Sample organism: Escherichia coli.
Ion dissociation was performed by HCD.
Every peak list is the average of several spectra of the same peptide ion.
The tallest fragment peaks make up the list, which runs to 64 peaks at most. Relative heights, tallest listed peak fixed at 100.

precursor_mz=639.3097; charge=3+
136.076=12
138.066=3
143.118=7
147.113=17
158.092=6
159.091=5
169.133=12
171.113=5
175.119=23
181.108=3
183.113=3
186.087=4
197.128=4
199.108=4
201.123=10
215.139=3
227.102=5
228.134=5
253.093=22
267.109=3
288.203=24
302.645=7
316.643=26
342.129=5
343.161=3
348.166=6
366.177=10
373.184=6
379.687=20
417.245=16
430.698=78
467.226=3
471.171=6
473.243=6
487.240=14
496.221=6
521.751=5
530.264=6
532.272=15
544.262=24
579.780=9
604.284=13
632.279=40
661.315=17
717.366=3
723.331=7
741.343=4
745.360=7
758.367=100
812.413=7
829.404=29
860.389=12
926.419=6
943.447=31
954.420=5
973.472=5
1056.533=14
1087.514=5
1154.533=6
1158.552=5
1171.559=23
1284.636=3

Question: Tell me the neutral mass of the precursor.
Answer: From (m/z − 1.00728) × 3 we get 1914.907 Da.

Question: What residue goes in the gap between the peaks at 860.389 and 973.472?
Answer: The match is leucine or isoleucine (L/I): gap 113.083, residue mass 113.084.

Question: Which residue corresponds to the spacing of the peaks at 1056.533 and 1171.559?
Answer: Subtraction gives 115.026, which matches the residue mass of aspartate (D) (115.027).

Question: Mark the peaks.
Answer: 175.119 = y_1 +R | 288.203 = y_2 +I | 417.245 = y_3 +E | 532.272 = y_4 +D | 661.315 = y_5 +E | 758.367 = y_6 +P | 379.687 = y_6++ | 829.404 = y_7 +A | 943.447 = y_8 +N | 1056.533 = y_9 +L | 1171.559 = y_10 +D | 1284.636 = y_11 +I | 253.093 = b_2 +HD | 366.177 = b_3 +I | 632.279 = b_5 +EH | 316.643 = b_5++ | 745.360 = b_6 +I | 373.184 = b_6++ | 860.389 = b_7 +D | 430.698 = b_7++ | 973.472 = b_8 +L | 487.240 = b_8++ | 1087.514 = b_9 +N | 544.262 = b_9++ | 1158.552 = b_10 +A | 579.780 = b_10++ | 158.092 = y_1-NH3 | 741.343 = y_6-NH3 | 926.419 = y_8-NH3 | 1154.533 = y_10-NH3 | 348.166 = b_3-H2O | 604.284 = a_5 | 717.366 = a_6 | 186.087 = NA internal | 199.108 = PE-CO internal | 227.102 = PE internal | 228.134 = LN internal | 267.109 = EH internal | 342.129 = PED internal | 343.161 = DLN internal | 471.171 = PEDE internal

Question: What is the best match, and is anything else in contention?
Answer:
#1 HDIEHIDLNAPEDEIR, 0.99

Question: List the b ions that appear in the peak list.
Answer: b2, b3, b5, b6, b7, b8, b9 and b10.

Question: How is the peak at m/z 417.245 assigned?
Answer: At m/z 417.245 the ion is y_3, which denotes the last 3 residues (EIR), charge 1+.

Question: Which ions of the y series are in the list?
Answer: y1, y2, y3, y4, y5, y6, y7, y8, y9, y10 and y11.